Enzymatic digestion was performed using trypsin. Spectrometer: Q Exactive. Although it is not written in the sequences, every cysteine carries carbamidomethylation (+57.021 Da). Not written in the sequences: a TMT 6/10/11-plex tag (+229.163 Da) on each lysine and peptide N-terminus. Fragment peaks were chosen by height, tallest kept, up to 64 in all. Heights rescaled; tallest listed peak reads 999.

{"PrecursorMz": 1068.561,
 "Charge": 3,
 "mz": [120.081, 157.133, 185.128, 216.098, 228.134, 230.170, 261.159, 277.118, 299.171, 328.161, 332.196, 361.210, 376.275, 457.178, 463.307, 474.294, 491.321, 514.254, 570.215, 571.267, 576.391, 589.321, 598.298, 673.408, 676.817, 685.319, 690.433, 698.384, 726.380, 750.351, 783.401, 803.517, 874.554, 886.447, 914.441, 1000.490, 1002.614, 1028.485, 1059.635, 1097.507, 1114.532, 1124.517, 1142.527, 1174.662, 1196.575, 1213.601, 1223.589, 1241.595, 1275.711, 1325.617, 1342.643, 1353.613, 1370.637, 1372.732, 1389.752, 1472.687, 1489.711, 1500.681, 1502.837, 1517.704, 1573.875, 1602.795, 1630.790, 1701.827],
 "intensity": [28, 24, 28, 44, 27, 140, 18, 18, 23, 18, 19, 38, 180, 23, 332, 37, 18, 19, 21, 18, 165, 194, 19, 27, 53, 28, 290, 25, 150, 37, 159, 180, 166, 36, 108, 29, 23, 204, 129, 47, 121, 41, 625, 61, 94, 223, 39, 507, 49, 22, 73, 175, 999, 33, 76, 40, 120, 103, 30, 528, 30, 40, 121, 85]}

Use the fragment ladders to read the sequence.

Neutral mass 3202.661 Da (precursor m/z 1068.561, 3+).

y ions: C-terminus first, starting mass water plus a proton (19.018):
y1 376.275: +357.257 = K(+229.16)
y2 463.307: +87.032 = S
y3 576.391: +113.084 = L/I
y4 690.433: +114.042 = N
y5 803.517: +113.084 = L/I
y6 874.554: +71.037 = A
y7 1002.614: +128.060 = Q
y8 1059.635: +57.021 = G
y9 1174.662: +115.027 = D
y10 1275.711: +101.049 = T
y11 1389.752: +114.041 = N
y12 1502.837: +113.085 = L/I
y13 1573.875: +71.038 = A
Intact peptide (MH+) less the final y ion: 1629.79 = a gap, not read here

b ladder from the N-terminus, baseline proton = 1.007:
b1 361.210: +360.203 = M with the terminal +229.16
b2 474.294: +113.084 = L/I
b3 589.321: +115.027 = D
b4 726.380: +137.059 = H
b5 783.401: +57.021 = G
b6 914.441: +131.040 = M
b7 1028.485: +114.044 = N
b8 1142.527: +114.042 = N
b9 1241.595: +99.068 = V
b10 1370.637: +129.042 = E
b11 1517.704: +147.067 = F
b12 1630.790: +113.086 = L/I
b13 1701.827: +71.037 = A

The spectrum matches MIDHGMNNVEFIAINTDGQALNLSK, whose calculated mass is 3202.652 Da. The steps do not tell L from I, so the letters chosen there are not shown by the ladders.

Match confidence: 99%
Interpreted peaks: {"376.275": "y1", "463.307": "y2", "576.391": "y3", "690.433": "y4", "803.517": "y5", "874.554": "y6", "1002.614": "y7", "1059.635": "y8", "1174.662": "y9", "1275.711": "y10", "1389.752": "y11", "1502.837": "y12", "1573.875": "y13", "361.210": "b1", "474.294": "b2", "589.321": "b3", "726.380": "b4", "783.401": "b5", "914.441": "b6", "1028.485": "b7", "1142.527": "b8", "1241.595": "b9", "1370.637": "b10", "1517.704": "b11", "1630.790": "b12", "1701.827": "b13", "673.408": "y4-NH3", "1372.732": "y11-NH3", "1124.517": "b8-H2O", "1223.589": "b9-H2O", "1353.613": "b10-NH3", "676.817": "b10-H2O(2+)", "1500.681": "b11-NH3", "750.351": "b11-H2O(2+)", "698.384": "a4", "886.447": "a6", "1000.490": "a7", "1114.532": "a8", "1213.601": "a9", "1342.643": "a10", "1489.711": "a11", "1602.795": "a12", "157.133": "int IA-CO", "185.128": "int IA", "216.098": "int NT", "228.134": "int IN", "261.159": "int FI", "277.118": "int EF", "299.171": "int AIN", "328.161": "int NNV", "332.196": "int FIA", "120.081": "imm(F)", "230.170": "intact tag"}